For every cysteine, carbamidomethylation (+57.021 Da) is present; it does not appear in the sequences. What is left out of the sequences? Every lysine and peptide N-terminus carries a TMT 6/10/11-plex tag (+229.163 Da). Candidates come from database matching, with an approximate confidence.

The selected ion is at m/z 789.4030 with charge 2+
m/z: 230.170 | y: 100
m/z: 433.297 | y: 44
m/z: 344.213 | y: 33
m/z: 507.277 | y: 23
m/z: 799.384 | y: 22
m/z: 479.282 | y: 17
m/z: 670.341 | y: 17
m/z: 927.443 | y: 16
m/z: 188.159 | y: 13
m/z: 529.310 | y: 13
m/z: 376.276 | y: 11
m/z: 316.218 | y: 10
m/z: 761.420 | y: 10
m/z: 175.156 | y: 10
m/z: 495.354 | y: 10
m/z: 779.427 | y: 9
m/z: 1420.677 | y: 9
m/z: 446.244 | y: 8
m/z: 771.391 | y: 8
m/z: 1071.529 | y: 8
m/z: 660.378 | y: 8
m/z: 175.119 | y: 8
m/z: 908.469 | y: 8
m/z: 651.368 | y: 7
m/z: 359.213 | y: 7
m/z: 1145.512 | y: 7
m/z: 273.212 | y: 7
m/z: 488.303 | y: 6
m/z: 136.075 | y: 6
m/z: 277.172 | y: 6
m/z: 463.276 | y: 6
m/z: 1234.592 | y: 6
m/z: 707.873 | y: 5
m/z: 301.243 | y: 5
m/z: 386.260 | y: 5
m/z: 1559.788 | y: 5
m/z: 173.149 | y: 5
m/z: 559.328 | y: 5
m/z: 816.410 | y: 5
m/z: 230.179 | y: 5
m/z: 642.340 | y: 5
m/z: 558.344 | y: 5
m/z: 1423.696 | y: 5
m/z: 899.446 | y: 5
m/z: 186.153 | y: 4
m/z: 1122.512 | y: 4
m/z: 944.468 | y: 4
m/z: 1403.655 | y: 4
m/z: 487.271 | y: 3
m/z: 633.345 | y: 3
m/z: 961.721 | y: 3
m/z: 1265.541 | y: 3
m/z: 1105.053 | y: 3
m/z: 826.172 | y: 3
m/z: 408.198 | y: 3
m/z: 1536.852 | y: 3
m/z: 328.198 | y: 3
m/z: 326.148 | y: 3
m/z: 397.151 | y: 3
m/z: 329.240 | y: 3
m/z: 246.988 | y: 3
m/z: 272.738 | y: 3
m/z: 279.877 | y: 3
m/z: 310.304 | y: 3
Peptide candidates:
1. NYYEQW[+31.9898]GK (90%)
Modified residues: dioxidation on W6; Monoisotopic mass: 1576.7928 Da; Explained intensity: 62%; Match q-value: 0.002; Source protein: Heterogeneous nuclear ribonucleoproteins A2/B1 (Hnrnpa2b1, O88569); Protein positions: 39-46; Organism: Mus musculus; Precursor neutral mass: 1576.791 Da; Residues whose order the peaks leave open: none
Ions assigned:
m/z: 230.170 | y: 100 | label: cleaved tag
m/z: 433.297 | y: 44 | label: y2
m/z: 344.213 | y: 33 | label: b1
m/z: 507.277 | y: 23 | label: b2
m/z: 799.384 | y: 22 | label: b4
m/z: 479.282 | y: 17 | label: a2
m/z: 670.341 | y: 17 | label: b3
m/z: 927.443 | y: 16 | label: b5
m/z: 188.159 | y: 13 | label: ?
m/z: 529.310 | y: 13 | label: ?
m/z: 376.276 | y: 11 | label: y1
m/z: 316.218 | y: 10 | label: a1
m/z: 761.420 | y: 10 | label: y4-H2O
m/z: 175.156 | y: 10 | label: ?
m/z: 495.354 | y: 10 | label: ?
m/z: 779.427 | y: 9 | label: y4
m/z: 1420.677 | y: 9 | label: ?
m/z: 446.244 | y: 8 | label: ?
m/z: 771.391 | y: 8 | label: a4
m/z: 1071.529 | y: 8 | label: y6
m/z: 660.378 | y: 8 | label: ?
m/z: 175.119 | y: 8 | label: ?
m/z: 908.469 | y: 8 | label: y5
m/z: 651.368 | y: 7 | label: y3
m/z: 359.213 | y: 7 | label: ?
m/z: 1145.512 | y: 7 | label: b6
m/z: 273.212 | y: 7 | label: ?
m/z: 488.303 | y: 6 | label: ?
m/z: 136.075 | y: 6 | label: imm Y
m/z: 277.172 | y: 6 | label: ?
m/z: 463.276 | y: 6 | label: ?
m/z: 1234.592 | y: 6 | label: y7
m/z: 707.873 | y: 5 | label: ?
m/z: 301.243 | y: 5 | label: ?
m/z: 386.260 | y: 5 | label: ?
m/z: 1559.788 | y: 5 | label: ?
m/z: 173.149 | y: 5 | label: ?
m/z: 559.328 | y: 5 | label: ?
m/z: 816.410 | y: 5 | label: ?
m/z: 230.179 | y: 5 | label: ?
m/z: 642.340 | y: 5 | label: a3
m/z: 558.344 | y: 5 | label: ?
m/z: 1423.696 | y: 5 | label: ?
m/z: 899.446 | y: 5 | label: a5
m/z: 186.153 | y: 4 | label: ?
m/z: 1122.512 | y: 4 | label: ?
m/z: 944.468 | y: 4 | label: ?
m/z: 1403.655 | y: 4 | label: ?
m/z: 487.271 | y: 3 | label: ?
m/z: 633.345 | y: 3 | label: ?
m/z: 961.721 | y: 3 | label: ?
m/z: 1265.541 | y: 3 | label: ?
m/z: 1105.053 | y: 3 | label: ?
m/z: 826.172 | y: 3 | label: ?
m/z: 408.198 | y: 3 | label: ?
m/z: 1536.852 | y: 3 | label: ?
m/z: 328.198 | y: 3 | label: ?
m/z: 326.148 | y: 3 | label: ?
m/z: 397.151 | y: 3 | label: ?
m/z: 329.240 | y: 3 | label: ?
m/z: 246.988 | y: 3 | label: ?
m/z: 272.738 | y: 3 | label: ?
m/z: 279.877 | y: 3 | label: ?
m/z: 310.304 | y: 3 | label: ?

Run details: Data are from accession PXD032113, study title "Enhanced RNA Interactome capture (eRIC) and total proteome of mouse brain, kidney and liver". Organism(s): Mus musculus. Sample details: strain: C57BL/6J; genotype: wild type. Proteins were digested with trypsin. Run on Orbitrap Fusion Lumos.